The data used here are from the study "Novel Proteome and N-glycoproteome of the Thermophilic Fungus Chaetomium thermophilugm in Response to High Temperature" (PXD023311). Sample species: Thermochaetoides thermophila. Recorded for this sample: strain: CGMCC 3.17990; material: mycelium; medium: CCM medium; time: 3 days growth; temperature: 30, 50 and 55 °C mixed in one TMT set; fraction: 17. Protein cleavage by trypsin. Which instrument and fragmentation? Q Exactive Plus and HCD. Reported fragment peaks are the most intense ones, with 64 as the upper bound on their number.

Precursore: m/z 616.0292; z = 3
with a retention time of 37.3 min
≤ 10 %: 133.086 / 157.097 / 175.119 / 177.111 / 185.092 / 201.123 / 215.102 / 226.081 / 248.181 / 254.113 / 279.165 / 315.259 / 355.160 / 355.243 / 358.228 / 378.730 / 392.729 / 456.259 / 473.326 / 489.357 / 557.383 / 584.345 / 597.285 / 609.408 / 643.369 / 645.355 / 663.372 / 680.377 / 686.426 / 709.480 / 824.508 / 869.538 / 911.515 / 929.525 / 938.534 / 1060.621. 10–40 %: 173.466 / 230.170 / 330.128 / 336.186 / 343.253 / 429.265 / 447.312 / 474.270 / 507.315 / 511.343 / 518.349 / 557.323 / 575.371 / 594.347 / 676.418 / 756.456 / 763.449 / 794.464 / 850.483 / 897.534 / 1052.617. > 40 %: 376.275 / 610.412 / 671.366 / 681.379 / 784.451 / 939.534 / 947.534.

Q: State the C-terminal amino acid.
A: Lysine (K).

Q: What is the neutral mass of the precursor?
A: Using (m/z − 1.00728) × 3, the mass is 1845.066 Da.

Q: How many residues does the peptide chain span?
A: 13 residues in total.

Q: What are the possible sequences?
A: (tmt)-IPAVVDDIISSMK(tmt) [high]

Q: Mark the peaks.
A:
mz,ion
376.275,y1+
507.315,y2+
594.347,y3+
681.379,y4+
794.464,y5+
343.253,b1+
511.343,b3+
610.412,b4+
709.480,b5+
824.508,b6+
939.534,b7+
1052.617,b8+
663.372,y4-H2O+
315.259,a1+
201.123,int IS
215.102,int VD
330.128,int VDD
597.285,int PAVVDD
230.170,tag ion

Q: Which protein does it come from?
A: Putative GTPase-activating protein (CTHT_0009520, G0S0C4, Chaetomium thermophilum), residues 827 to 839.

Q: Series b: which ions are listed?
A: b1, b3, b4, b5, b6, b7 and b8.

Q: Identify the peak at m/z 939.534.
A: The ion b7+ accounts for m/z 939.534: the first 7 residues (IPAVVDD), charge 1+.

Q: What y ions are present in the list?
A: y1, y2, y3, y4 and y5.